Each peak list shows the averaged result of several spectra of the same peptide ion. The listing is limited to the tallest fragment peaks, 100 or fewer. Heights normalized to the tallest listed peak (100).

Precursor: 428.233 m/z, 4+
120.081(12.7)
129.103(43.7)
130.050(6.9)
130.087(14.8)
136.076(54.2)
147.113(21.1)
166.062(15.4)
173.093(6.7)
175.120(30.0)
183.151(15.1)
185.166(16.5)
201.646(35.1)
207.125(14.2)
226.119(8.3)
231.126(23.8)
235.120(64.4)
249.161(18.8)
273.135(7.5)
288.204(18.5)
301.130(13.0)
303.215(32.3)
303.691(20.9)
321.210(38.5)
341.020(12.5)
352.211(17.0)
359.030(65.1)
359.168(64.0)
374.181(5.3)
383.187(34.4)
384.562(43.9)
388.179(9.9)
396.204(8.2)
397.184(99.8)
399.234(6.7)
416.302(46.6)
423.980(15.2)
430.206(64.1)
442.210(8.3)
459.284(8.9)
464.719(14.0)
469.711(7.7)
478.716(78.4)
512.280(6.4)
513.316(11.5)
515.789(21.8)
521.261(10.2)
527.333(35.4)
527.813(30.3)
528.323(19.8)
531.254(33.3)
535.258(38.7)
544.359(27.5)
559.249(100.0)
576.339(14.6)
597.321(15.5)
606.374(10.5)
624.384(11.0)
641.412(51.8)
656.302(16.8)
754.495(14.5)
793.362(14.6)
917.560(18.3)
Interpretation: RSDAEPHYLPQLRK [confident]
Calculated mass: 1708.9009 Da
Backbone bonds with an ion: 11 of 13
Source protein: Cell division topological specificity factor (minE, P0A734)
Order not fixed by the main ion series: R1-D3
Interpreted peaks: 559.249 -> b5+; 397.184 -> b7++; 478.716 -> b8++; 235.120 -> int(PH); 430.206 -> b4+; 359.168 -> b3+; 136.076 -> imm. Y; 641.412 -> y5+; 416.302 -> y3+; 384.562 -> y9+++; 129.103 -> y1-H2O+; 535.258 -> b9++; 321.210 -> y5++; 527.333 -> y4-NH3+; 531.254 -> a5+; 303.215 -> y2+; 527.813 -> y8++; 544.359 -> y4+; 147.113 -> y1+; 528.323 -> y8++ 13C; 917.560 -> y7+; 352.211 -> y8+++; 656.302 -> b6+; 423.980 -> parent-NH3++++; 130.087 -> y1-NH3+; 576.339 -> y9++; 793.362 -> b7+; 754.495 -> y6+; 207.125 -> int(PH-CO); 301.130 -> int(HY); 624.384 -> y5-NH3+; 388.179 -> b7-H2O++; 459.284 -> y7++; 226.119 -> int(PQ); 469.711 -> b8-H2O++; 273.135 -> int(HY-CO)

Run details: Species sampled: Escherichia coli. Fragmentation: HCD.